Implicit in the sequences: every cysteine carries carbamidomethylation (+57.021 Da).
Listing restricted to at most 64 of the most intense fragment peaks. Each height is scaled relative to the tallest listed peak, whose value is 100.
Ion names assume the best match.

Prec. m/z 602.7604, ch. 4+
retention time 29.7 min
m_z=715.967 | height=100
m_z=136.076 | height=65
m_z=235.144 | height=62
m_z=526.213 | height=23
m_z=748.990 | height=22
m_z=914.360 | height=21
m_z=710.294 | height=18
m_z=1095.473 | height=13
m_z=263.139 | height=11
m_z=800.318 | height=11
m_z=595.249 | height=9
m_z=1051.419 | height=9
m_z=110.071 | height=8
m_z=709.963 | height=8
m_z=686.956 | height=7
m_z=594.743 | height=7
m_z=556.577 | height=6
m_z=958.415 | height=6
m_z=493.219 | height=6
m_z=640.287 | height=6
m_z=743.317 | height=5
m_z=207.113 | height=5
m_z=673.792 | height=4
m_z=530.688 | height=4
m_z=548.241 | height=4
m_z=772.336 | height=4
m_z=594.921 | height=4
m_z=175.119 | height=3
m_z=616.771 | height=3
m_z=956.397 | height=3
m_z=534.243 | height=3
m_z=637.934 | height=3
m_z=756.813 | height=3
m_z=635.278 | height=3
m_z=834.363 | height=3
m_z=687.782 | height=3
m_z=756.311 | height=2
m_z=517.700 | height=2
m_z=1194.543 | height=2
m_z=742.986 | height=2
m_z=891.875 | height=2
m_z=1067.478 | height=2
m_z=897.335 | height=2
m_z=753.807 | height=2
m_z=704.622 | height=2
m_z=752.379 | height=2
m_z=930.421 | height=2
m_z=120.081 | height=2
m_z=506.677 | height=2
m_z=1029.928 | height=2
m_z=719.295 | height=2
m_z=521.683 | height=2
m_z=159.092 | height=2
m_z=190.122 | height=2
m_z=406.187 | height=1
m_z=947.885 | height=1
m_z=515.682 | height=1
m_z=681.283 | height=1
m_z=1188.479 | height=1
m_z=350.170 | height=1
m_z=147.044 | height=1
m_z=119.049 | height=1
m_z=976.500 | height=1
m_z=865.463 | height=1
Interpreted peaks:
175.119 y1
406.187 y3
493.219 y4
640.287 y5
800.318 y6
914.360 y7
1051.419 y8
526.213 y8²⁺
1188.479 y9
594.743 y9²⁺
687.782 y10²⁺
756.311 y11²⁺
834.363 y12²⁺
556.577 y12³⁺
891.875 y13²⁺
594.921 y13³⁺
956.397 y14²⁺
637.934 y14³⁺
1029.928 y15²⁺
686.956 y15³⁺
715.967 y16³⁺
748.990 y17³⁺
263.139 b2
350.170 b3
958.415 b14²⁺
897.335 y7-NH3
517.700 y8-NH3²⁺
947.885 y14-NH3²⁺
235.144 a2
110.071 imm H
120.081 imm F
136.076 imm Y
159.092 imm W
595.249 y9²⁺ iso1
756.813 y11²⁺ iso1
Peptide matches:
  YVSFEDRHWHHNCFSCAR [99%]
Modifications: only the fixed ones
Elemental formula: C105H142N34O29S2
Calculated monoisotopic mass: 2407.0123 Da
Precursor mass error: +0.1 ppm
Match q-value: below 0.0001
Protein match: Four and a half LIM domains protein 3 (FHL3, Q13643)
Location: 236-253
Species: Homo sapiens
Order not shown by the fragments: C16-A17

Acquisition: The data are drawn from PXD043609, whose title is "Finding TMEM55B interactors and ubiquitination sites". The sample was prepared from Homo sapiens. Conditions of this sample: strain: U2OS; material: cells; genotype: overexpression of TMEM55B-GFP; extract: GFP immunoprecipitation, gel bands. Proteolytic enzyme: trypsin. Fragmentation was carried out by HCD, with Orbitrap Fusion Lumos as the instrument.